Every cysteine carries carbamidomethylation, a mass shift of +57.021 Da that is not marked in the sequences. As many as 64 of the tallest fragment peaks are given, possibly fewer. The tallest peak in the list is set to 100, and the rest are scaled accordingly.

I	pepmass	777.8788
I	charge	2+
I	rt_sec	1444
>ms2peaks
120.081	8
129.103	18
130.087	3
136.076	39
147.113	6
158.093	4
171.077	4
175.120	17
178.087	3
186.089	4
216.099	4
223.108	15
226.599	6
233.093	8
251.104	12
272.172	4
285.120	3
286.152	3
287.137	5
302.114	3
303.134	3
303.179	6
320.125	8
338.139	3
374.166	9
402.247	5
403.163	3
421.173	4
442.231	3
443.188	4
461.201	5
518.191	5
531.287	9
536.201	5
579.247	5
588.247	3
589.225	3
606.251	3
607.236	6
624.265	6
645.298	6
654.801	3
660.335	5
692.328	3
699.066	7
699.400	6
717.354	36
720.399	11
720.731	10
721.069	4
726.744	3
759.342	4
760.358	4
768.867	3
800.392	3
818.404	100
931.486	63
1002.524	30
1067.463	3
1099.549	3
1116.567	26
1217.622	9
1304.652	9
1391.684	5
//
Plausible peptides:
1) YSSTNAITGEEVQR (very strong)
Mods: none
Chemical formula: C64H103N19O26
Precursor error: +7.0 ppm
Bond coverage: 13 of 13
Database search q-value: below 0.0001
Observed mass: 1553.743 Da
Fragment annotation:
mz,ion
818.404,y7
931.486,y8
136.076,immonium Y
717.354,y6
1002.524,y9
1116.567,y10
175.120,y1
223.108,a2
251.104,b2
531.287,y4
374.166,int(STNA)
1304.652,y12
1217.622,y11
233.093,b2-H2O
320.125,b3-H2O
624.265,b6
607.236,b6-NH3
303.179,y2
536.201,b5-NH3
402.247,y3
287.137,int(TNA)
660.335,y5
1391.684,y13
216.099,int(TN)
186.089,int(NA)
158.093,y1-NH3
421.173,b4-H2O
800.392,y7-H2O
1099.549,y10-NH3
338.139,b3
768.867,precursor-H2O++
286.152,y2-NH3
285.120,int(STN-H2O)
606.251,b6-H2O
303.134,int(STN)

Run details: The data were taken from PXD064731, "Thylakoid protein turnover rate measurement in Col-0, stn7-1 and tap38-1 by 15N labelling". Sample species: Arabidopsis thaliana. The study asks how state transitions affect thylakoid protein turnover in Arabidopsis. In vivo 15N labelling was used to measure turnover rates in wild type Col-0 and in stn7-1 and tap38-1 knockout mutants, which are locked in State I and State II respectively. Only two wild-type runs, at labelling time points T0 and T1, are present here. Recorded for this sample: strain: Col-0; genotype: wild type; treatment: 15N metabolic labelling. Proteins were subjected to digestion with trypsin. MS2 spectra: HCD, acquired on Orbitrap Exploris 240.